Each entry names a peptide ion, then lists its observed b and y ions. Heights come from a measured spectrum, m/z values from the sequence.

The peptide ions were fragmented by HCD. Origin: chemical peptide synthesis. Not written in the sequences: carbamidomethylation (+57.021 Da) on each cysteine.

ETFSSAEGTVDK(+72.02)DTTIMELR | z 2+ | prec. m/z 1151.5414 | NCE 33
175.119 <43> (y1)
231.098 <18> (b2)
288.203 <33> (y2)
417.246 <17> (y3)
548.286 <54> (y4)
661.370 <16> (y5)
863.466 <51> (y7)
978.492 <37> (y8)
1178.609 <64> (y9)
1293.635 <100> (y10)
1392.704 <55> (y11)
1493.752 <39> (y12)
1550.773 <74> (y13)
1679.816 <25> (y14)
1750.853 <19> (y15)

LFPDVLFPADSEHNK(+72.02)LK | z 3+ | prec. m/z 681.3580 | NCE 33
147.113 <11> (y1)
260.197 <4> (y2)
261.160 <23> (b2)
356.211 <3> (y5(2+))
460.313 <2> (y3)
464.248 <7> (y7(2+))
521.762 <5> (y8(2+))
557.280 <7> (y9(2+))
572.308 <15> (b5)
574.356 <9> (y4)
605.807 <100> (y10(2+))
679.341 <42> (y11(2+))
711.415 <14> (y5)
735.883 <9> (y12(2+))
785.417 <6> (y13(2+))
840.457 <6> (y6)
842.931 <3> (y14(2+))
927.489 <14> (y7)
1042.516 <14> (y8)
1113.553 <14> (y9)
1210.606 <97> (y10)
1357.675 <19> (y11)
1470.759 <5> (y12)

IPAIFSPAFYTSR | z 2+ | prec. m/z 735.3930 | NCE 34
175.119 <18> (y1)
211.144 <22> (b2)
262.151 <2> (y2)
282.181 <56> (b3)
363.199 <2> (y3)
395.265 <7> (b4)
421.214 <4> (y7(2+))
526.262 <5> (y4)
673.330 <5> (y5)
678.851 <2> (y12(2+))
744.367 <4> (y6)
841.420 <68> (y7)
928.452 <55> (y8)
1075.521 <100> (y9)
1188.605 <32> (y10)
1259.642 <46> (y11)
1356.695 <11> (y12)